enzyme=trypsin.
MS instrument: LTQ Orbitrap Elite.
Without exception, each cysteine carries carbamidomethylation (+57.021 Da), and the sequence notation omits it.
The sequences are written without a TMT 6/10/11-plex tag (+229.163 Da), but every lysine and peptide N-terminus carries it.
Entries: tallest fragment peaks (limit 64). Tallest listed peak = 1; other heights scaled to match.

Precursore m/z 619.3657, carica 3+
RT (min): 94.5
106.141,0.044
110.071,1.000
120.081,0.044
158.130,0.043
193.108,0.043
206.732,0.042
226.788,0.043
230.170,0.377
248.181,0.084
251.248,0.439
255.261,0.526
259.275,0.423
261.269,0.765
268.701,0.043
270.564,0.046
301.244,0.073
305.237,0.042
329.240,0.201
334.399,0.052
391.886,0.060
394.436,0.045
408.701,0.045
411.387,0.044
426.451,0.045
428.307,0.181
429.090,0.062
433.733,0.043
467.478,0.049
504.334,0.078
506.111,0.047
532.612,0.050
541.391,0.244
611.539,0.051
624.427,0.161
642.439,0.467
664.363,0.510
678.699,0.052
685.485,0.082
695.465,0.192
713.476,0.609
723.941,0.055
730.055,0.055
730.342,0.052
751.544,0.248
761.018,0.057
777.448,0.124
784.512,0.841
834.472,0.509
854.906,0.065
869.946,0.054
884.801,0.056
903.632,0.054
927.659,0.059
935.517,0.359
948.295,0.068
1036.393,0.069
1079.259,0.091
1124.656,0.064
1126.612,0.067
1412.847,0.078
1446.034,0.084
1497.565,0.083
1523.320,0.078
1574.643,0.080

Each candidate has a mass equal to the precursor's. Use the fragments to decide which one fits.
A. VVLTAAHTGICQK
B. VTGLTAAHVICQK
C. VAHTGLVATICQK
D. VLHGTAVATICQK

It's A: VVLTAAHTGICQK.

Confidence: confident
Assigned peaks: 110.071 = imm(H), 230.170 = whole tag, 301.244 = a1+, 329.240 = b1+, 428.307 = b2+, 504.334 = y2+, 541.391 = b3+, 624.427 = b4-H2O+, 642.439 = b4+, 664.363 = y3+, 685.485 = a5+, 695.465 = b5-H2O+, 713.476 = b5+, 777.448 = y4+, 784.512 = b6+, 834.472 = y5+, 935.517 = y6+